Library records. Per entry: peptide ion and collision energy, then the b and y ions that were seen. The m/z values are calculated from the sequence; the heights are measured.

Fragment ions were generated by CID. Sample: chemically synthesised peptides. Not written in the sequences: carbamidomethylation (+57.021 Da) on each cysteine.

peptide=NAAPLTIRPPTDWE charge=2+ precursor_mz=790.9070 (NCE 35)
257.124(7) b3
334.140(4) y2
354.177(1) b4
419.251(1) b8^2+
449.167(1) y3
467.261(2) b5
507.256(1) y8^2+
516.303(1) b10^2+
550.214(2) y4
568.309(4) b6
614.322(1) y10^2+
624.341(5) b12^2+
647.267(2) y5
662.848(100) y11^2+
681.393(13) b7
698.367(32) y12^2+
717.380(21) b13^2+
733.886(3) y13^2+
744.320(75) y6
837.494(74) b8
900.421(29) y7
934.547(1) b9
1013.505(10) y8
1031.600(1) b10
1114.553(10) y9
1132.647(1) b11
1227.637(1) y10
1247.674(9) b12
1324.690(49) y11
1395.727(2) y12
1433.754(1) b13

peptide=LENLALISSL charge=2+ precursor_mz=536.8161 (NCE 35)
219.134(8) y2
243.134(5) b2
306.166(65) y3
357.177(3) b3
419.250(84) y4
470.261(20) b4
532.334(1) y5
541.298(1) b5
603.371(11) y6
654.382(96) b6
716.455(1) y7
767.466(100) b7
830.498(3) y8
854.498(6) b8
941.530(5) b9
959.541(1) y9

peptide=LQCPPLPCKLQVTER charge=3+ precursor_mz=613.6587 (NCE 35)
175.119(1) y1
203.108(1) y3^2+
242.150(12) b2
304.162(1) y2
373.214(1) y6^2+
402.181(14) b3
405.209(1) y3
437.261(1) y7^2+
499.233(1) b4
504.278(2) y4
517.277(1) y8^2+
547.778(1) b9^2+
565.803(15) y9^2+
596.286(3) b5
604.320(1) b10^2+
622.345(1) y10^2+
632.336(1) y5
668.349(1) b11^2+
670.871(5) y11^2+
709.370(4) b6
717.883(1) b12^2+
719.398(78) y12^2+
745.420(1) y6
768.407(1) b13^2+
799.413(100) y13^2+
806.423(1) b7
832.929(1) b14^2+
863.442(1) y14^2+
873.515(1) y7
966.454(1) b8
1033.546(1) y8
1094.549(1) b9
1130.599(1) y9
1207.633(1) b10
1335.691(1) b11
1340.735(1) y11